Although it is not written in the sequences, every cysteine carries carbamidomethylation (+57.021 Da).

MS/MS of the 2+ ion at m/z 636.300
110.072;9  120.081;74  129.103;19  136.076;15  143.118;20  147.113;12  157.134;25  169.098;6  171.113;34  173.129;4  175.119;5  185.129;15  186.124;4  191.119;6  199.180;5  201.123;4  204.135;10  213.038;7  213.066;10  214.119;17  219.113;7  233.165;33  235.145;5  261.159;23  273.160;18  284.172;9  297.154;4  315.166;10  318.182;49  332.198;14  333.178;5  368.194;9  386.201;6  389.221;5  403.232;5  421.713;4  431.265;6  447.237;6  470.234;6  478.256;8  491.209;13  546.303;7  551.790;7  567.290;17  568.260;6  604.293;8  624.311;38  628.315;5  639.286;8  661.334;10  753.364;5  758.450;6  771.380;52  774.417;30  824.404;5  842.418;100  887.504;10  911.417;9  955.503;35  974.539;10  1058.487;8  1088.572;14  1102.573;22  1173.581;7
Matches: {"VNFGSYIN[+0.9840]DNK": "70%", "VNFGSYINDN[+0.9840]K": "5%", "none of these": "25%"}
Positional isomers that this scan does not fully resolve.
Peak labels (top candidate): {"120.081": "Imm-F", "261.159": "y_2", "129.103": "y_1-18", "214.119": "b_2", "136.076": "Imm-Y", "491.209": "y_4", "147.113": "y_1", "911.417": "y_8", "1058.487": "y_9", "604.293": "y_5", "186.124": "a_2"}

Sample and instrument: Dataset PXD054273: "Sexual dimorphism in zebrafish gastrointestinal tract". The sample was prepared from Danio rerio. Experimental condition: material: gastrointestinal tract. The digest was prepared with trypsin. Instrument used: Q Exactive HF. Fragmentation used: HCD.